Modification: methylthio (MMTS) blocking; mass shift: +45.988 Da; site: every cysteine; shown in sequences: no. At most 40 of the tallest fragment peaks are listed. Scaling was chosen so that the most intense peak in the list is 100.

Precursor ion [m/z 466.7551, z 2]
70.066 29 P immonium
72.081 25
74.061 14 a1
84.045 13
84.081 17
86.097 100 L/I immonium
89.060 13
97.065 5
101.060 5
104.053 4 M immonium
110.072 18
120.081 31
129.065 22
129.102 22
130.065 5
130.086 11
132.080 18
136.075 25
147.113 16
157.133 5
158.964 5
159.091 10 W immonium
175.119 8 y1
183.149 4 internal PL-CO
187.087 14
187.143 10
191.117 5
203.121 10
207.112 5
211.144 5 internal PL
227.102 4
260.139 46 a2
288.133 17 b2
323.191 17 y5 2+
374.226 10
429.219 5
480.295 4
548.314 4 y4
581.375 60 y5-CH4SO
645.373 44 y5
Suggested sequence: TWPLM(+15.99)LR
Reliability: 0.90
Chemical formula: C43H69N11O10S
Theoretical neutral mass: 931.4950 Da
Precursor error: +0.7 ppm
Cleavages seen: 3 of 6
Protein's organism: Saccharomyces cerevisiae
Order not fixed by the main ion series: T1-W2, L4-L6

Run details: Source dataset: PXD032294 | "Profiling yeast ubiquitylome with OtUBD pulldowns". organism=Saccharomyces cerevisiae. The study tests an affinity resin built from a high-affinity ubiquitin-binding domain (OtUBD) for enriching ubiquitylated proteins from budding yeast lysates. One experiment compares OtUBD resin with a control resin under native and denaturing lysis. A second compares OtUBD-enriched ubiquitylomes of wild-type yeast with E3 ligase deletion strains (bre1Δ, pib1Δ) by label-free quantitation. Conditions of this sample: material: whole cell lysate, affinity pulldown eluate; medium: YPD; time: mid-exponential phase. Cleaved with trypsin. Spectra were acquired on Q Exactive.